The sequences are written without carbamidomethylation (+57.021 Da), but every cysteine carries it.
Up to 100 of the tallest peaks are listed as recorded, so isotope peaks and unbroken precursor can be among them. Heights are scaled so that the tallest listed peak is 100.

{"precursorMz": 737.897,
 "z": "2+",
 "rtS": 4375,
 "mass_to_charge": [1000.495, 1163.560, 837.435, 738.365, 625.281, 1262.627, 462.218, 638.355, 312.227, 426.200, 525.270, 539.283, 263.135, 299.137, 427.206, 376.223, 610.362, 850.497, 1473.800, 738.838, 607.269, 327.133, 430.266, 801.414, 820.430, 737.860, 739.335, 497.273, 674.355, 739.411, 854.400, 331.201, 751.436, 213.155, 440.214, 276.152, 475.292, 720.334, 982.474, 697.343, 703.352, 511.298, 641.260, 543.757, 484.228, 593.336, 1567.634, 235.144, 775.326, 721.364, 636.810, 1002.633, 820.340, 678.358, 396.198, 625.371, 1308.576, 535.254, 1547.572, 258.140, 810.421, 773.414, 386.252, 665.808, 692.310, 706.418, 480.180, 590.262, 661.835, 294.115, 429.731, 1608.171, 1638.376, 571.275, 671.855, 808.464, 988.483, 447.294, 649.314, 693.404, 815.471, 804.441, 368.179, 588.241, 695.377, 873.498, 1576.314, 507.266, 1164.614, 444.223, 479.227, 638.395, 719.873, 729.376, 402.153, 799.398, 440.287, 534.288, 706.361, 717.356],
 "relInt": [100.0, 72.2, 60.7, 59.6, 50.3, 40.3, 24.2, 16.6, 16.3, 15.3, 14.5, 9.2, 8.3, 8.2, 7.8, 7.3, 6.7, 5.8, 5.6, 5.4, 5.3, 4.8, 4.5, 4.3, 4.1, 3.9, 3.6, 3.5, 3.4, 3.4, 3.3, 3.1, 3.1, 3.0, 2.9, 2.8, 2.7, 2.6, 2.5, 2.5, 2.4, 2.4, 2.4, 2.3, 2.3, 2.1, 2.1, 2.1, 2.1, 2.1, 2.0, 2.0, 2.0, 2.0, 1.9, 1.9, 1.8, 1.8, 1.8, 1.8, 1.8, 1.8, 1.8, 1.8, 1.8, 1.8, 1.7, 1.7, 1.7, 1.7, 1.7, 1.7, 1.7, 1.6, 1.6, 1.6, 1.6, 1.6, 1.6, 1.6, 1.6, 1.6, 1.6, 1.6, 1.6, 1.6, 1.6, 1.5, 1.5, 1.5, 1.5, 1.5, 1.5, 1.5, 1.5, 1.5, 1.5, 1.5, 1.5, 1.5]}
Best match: LVVYYVLYGEEK
Certainty: 98%
Monoisotopic mass: 1473.7755 Da
Intensity explained: 67%
Cleavages seen: 7 of 11
Precursor neutral mass: 1473.779 Da
Peak labels: 258.140 y2-H2O, 276.152 y2, 299.137 int YY-CO, 312.227 b3, 327.133 int YY, 376.223 int YVL, 426.200 int VYY, 427.206 int VYY iso1, 447.294 a4, 462.218 y4, 475.292 b4, 525.270 int VVYY, 539.283 int YYVL, 607.269 y5-H2O, 610.362 a5, 625.281 y5, 638.355 b5, 729.376 prec-NH3 2+, 837.435 y7, 850.497 b7, 1000.495 y8, 1163.560 y9, 1262.627 y10

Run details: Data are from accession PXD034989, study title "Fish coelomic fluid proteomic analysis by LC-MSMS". For digestion, trypsin was used. Mass spectrometer: timsTOF Pro.